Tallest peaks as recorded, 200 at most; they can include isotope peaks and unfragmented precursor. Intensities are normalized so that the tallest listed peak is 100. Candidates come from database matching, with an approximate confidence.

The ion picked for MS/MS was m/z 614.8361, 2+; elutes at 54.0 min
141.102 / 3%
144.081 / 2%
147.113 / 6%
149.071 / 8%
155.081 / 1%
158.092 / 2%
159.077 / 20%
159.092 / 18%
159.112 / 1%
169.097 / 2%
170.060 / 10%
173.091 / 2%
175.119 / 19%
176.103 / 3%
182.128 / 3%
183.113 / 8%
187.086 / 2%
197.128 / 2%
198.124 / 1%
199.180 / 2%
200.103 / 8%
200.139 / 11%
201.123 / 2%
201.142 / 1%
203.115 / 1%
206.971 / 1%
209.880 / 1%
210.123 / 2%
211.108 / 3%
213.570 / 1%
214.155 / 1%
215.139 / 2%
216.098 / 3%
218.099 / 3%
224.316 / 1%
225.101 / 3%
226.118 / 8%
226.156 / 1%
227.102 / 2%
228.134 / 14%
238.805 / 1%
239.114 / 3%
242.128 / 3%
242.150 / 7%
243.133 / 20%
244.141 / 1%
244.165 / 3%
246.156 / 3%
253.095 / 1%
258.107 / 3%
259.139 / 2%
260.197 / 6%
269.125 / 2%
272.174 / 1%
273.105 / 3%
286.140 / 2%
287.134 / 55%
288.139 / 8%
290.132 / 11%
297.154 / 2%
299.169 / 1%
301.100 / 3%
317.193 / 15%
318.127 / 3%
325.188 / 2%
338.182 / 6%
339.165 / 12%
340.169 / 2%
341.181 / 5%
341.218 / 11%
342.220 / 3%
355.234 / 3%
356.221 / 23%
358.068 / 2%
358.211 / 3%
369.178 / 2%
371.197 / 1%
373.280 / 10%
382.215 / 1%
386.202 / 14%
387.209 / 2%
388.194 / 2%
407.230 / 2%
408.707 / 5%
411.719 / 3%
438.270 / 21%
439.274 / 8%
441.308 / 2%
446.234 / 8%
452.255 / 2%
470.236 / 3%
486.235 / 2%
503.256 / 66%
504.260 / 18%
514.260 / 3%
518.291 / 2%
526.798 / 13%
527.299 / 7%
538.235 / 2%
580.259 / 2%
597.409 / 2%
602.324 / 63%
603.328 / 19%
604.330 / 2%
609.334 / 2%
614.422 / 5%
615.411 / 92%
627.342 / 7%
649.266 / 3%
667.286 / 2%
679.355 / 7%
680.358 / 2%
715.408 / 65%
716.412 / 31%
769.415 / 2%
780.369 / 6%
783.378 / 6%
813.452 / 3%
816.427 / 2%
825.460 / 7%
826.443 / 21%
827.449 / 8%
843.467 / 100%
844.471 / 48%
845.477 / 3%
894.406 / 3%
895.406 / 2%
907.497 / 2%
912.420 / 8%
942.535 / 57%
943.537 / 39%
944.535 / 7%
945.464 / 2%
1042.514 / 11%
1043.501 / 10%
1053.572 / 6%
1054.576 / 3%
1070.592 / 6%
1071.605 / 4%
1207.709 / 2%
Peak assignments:
843.467 → y8
503.256 → y5
715.408 → y7
602.324 → y6
942.535 → y9
287.134 → b3
844.471 → y8 iso1
943.537 → y9 iso1
716.412 → y7 iso1
826.443 → y8-NH3
159.077 → b2
175.119 → y1
603.328 → y6 iso1
504.260 → y5 iso1
317.193 → y3
386.202 → b4
228.134 → internal QV
526.798 → y10-H2O++
341.218 → internal VQL
200.139 → internal QV-CO
200.103 → internal AQ
827.449 → y8-NH3 iso1
288.139 → b3 iso1
446.234 → y4
527.299 → y10-H2O++ iso1
627.342 → b6
944.535 → y9 iso2
242.150 → internal QL
825.460 → y8-H2O
1070.592 → y10
1053.572 → y10-NH3
358.211 → y7++
1054.576 → y10-NH3 iso1
342.220 → internal VQL iso1
845.477 → y8 iso2
514.260 → b5
246.156 → y2
258.107 → internal GEA
486.235 → y5-NH3
269.125 → b3-H2O
387.209 → b4 iso1
369.178 → b4-NH3
609.334 → b6-H2O
604.330 → y6 iso2
158.092 → y1-NH3
286.140 → internal VGE
259.139 → a3
299.169 → internal AQV
214.155 → internal QL-CO
201.142 → internal QV-CO iso1
First choice: SAQVQLVGEAAR
Conf.: 99%
Lower-ranked matches: n/a
Molecular formula: C51H89N17O18
Calculated monoisotopic mass: 1227.6571 Da
Share of listed intensity explained: 64%
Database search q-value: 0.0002
Source protein: Similar to human chromosome 8 open reading frame 33 (C7h8orf33, D3ZDG0)
Organism: Rattus norvegicus
Neutral mass: 1227.658 Da
Residues the ladder does not order: S1-A2

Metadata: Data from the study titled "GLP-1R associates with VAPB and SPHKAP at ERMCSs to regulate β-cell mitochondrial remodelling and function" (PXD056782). Species of origin: Rattus norvegicus. Recorded for this sample: material: beta cell line (insulinoma cells); extract: anti-FLAG co-immunoprecipitate, on-bead tryptic digest. For digestion, trypsin was used. Instrument: Q Exactive (fragmentation by HCD).